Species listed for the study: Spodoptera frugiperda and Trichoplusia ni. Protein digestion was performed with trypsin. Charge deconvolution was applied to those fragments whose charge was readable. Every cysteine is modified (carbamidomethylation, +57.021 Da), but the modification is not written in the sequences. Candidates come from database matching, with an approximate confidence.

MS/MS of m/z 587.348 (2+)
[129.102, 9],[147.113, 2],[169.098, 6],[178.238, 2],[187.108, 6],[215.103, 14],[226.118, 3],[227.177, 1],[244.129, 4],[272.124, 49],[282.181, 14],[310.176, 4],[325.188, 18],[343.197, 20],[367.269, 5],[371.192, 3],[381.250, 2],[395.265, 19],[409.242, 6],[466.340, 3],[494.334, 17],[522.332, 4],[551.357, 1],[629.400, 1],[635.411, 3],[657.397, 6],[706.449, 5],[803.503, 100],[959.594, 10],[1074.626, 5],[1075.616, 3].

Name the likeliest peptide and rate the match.
VDGVPALLVYK [0.99]

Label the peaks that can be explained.
129.102 y1-H2O
147.113 y1
169.098 int(PA)
187.108 a2
215.103 b2
227.177 int(LL)
244.129 a3
272.124 b3
282.181 int(PAL)
310.176 y2
325.188 int(GVPA)
343.197 a4
371.192 b4
381.250 int(VPAL)
395.265 int(PALL)
409.242 y3
494.334 int(PALLV)
522.332 y4
635.411 y5
657.397 int(PALLVY)
706.449 y6
803.503 y7
959.594 y9
1074.626 y10